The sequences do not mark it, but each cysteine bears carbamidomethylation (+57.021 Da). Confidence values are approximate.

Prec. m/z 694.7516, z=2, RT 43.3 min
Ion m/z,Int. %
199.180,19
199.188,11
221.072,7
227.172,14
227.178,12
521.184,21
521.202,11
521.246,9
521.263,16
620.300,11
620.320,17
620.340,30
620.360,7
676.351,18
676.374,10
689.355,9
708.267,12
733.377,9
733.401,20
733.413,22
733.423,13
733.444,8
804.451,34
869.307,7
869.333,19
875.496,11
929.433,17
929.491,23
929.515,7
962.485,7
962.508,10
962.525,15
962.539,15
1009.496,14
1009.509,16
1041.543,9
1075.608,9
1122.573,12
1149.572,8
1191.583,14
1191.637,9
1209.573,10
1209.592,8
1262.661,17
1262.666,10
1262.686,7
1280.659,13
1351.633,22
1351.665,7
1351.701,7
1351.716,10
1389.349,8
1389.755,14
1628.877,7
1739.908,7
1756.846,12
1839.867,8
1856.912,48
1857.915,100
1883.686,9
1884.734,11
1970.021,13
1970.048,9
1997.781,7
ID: YMEEEWGGEGSD
Confidence: toss-up, 60%
Precursor neutral mass: 1387.489 Da
Fragment annotation: y(6) (521.184)

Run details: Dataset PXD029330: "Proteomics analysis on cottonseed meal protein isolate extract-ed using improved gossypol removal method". Sample source (organism): Gossypium hirsutum. Recorded for this sample: material: cottonseed meal protein isolate; treatment: gossypol removal (phosphoric acid in ethanol). Cleavage enzyme: trypsin. Analysis was carried out on TripleTOF 6600.